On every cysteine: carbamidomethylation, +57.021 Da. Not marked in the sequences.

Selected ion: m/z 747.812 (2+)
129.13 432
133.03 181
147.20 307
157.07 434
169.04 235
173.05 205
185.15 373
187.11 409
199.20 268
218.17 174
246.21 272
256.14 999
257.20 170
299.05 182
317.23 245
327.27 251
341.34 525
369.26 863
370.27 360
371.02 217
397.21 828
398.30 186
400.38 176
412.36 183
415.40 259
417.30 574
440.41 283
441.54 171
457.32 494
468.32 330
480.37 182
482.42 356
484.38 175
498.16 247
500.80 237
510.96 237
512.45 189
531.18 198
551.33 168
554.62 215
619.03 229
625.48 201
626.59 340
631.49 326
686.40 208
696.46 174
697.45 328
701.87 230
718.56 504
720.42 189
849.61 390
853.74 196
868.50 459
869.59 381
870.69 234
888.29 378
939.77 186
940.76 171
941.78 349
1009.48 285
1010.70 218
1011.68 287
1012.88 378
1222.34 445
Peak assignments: 246.21 (y2+); 417.30 (y4+); 631.49 (y6+); 718.56 (y7+); 849.61 (y8+); 1009.48 (y9+); 415.40 (b4+); 400.38 (y4-NH3+); 397.21 (b4-H2O+); 468.32 (b5-H2O+)
Shortlist: {"[-17.0265]-QAMTACMSDVGNAR": 0.99}
PTMs: cyclisation to pyroglutamate on the N-terminus; Measured neutral mass: 1493.609 Da

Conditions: Origin (species): Methylorubrum extorquens PA1. Sample conditions: strain: PA1; material: bacterial cells. Proteolysis: trypsin. Instrument = Orbitrap Fusion; fragmentation = HCD. Expect fragment mass errors of up to 0.5 m/z.